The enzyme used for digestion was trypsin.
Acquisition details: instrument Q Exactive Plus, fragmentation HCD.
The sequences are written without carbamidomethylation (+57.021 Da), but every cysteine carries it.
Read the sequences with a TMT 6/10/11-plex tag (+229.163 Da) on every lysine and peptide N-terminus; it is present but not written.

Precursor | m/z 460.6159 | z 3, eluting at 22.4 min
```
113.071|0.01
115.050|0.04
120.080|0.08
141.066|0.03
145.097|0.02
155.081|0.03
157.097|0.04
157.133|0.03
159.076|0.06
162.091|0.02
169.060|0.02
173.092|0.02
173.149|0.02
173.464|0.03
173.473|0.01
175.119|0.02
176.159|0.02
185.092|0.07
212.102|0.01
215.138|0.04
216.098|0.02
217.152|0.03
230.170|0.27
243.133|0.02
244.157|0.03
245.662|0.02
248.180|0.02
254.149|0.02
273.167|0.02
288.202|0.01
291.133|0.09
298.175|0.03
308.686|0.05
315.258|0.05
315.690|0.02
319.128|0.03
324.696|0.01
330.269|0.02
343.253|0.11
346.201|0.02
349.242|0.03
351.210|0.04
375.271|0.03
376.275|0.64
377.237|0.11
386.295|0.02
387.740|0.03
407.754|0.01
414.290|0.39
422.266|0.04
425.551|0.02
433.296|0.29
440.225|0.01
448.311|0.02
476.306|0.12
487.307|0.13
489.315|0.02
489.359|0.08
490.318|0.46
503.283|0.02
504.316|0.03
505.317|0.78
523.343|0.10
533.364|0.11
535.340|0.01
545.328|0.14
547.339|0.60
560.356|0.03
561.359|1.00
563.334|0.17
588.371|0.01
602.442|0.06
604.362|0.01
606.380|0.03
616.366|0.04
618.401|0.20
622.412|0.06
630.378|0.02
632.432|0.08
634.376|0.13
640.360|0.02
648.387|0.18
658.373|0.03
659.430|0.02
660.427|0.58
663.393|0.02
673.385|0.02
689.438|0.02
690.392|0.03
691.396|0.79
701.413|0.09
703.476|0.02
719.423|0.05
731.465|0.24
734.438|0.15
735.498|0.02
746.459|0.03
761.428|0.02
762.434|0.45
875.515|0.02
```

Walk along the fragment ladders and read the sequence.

The precursor at m/z 460.6159 with charge 3+ has a neutral mass of 1378.826 Da.

y series, read from the C-terminus, beginning at water plus a proton (19.018):
y1 376.275: +357.257 = K(+229.16)
y2 505.317: +129.042 = E
y3 618.401: +113.084 = L/I
y4 689.438: +71.037 = A
y5 746.459: +57.021 = G
Intact peptide (MH+) less the final y ion: 633.37 = a gap that this step does not resolve

In the b series, reading runs from the N-terminus and begins at a proton (1.007):
b1 377.237: +376.230 = F with the terminal +229.16
b2 476.306: +99.069 = V
b3 563.334: +87.028 = S
b4 634.376: +71.042 = A
b5 691.396: +57.020 = G
b6 762.434: +71.038 = A
b7 875.515: +113.081 = L/I
From the last b ion to the whole peptide (MH+ - H2O): 486.31 = possibly E + K(+229.16)

The matching peptide is FVSAGALEK; 1378.823 Da is its calculated mass. Telling L from I takes more than these masses.

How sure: 0.99
Explained peaks: y1 = 376.275; y2 = 505.317; y3 = 618.401; y4 = 689.438; y5 = 746.459; b1 = 377.237; b2 = 476.306; b3 = 563.334; b4 = 634.376; b5 = 691.396; b6 = 762.434; b7 = 875.515; y2-H2O = 487.307; y2-H2O^2+ = 244.157; b3-H2O = 545.328; b4-H2O = 616.366; b5-H2O = 673.385; a1 = 349.242; a2 = 448.311; a3 = 535.340; a4 = 606.380; a6 = 734.438; SAG internal = 216.098; F immonium = 120.080; cleaved tag = 230.170